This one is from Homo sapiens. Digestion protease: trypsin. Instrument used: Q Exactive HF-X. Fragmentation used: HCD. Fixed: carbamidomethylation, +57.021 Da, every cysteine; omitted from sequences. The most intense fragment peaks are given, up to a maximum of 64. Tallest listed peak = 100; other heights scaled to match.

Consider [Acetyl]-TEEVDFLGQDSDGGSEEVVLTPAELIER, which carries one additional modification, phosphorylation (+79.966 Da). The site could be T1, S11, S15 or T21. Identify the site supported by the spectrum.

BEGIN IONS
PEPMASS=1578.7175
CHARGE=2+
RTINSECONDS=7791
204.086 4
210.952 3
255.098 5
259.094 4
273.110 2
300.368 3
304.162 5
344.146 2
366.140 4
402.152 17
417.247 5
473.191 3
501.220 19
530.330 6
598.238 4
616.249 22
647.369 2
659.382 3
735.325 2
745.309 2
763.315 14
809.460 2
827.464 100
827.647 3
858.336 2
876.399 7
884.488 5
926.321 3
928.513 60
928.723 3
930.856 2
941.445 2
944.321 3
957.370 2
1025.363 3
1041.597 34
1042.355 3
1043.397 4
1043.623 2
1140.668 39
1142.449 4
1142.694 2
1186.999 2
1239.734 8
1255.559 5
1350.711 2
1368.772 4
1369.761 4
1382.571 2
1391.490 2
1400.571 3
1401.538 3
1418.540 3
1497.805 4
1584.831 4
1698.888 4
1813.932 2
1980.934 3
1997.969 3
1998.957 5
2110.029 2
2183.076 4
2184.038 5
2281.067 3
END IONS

Fits S11, not S15: y14 at 1584.831, y16 at 1698.888 and y17 at 1813.932. Localization to S11 is in line with b3 at 402.152, b4 at 501.220 and b5 at 616.249; localization to T1 is not. What is seen for y8 at 928.513, y9 at 1041.597 and y10 at 1140.668 fits S11 and does not fit T21. S11 is the modified position, so the peptide reads [Acetyl]-TEEVDFLGQDS[Phospho]DGGSEEVVLTPAELIER.

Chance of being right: 0.99
Peak labels: b2-H2O 255.098, int. EE 259.094, b2 273.110, y2 304.162, int. EVD 344.146, b3 402.152, y3 417.247, int. EEVD 473.191, b4 501.220, y4 530.330, b5-H2O 598.238, b5 616.249, y5 659.382, a6 735.325, b6-H2O 745.309, b6 763.315, y7-H2O 809.460, y7 827.464, b7 876.399, y8 928.513, y9 1041.597, y10 1140.668, y11 1239.734, y12 1368.772, y13 1497.805, y14 1584.831, y16 1698.888, y17 1813.932, y18 1980.934, y19-H3PO4 1997.969, y19-H3PO4 iso1 1998.957, y21-H3PO4 2183.076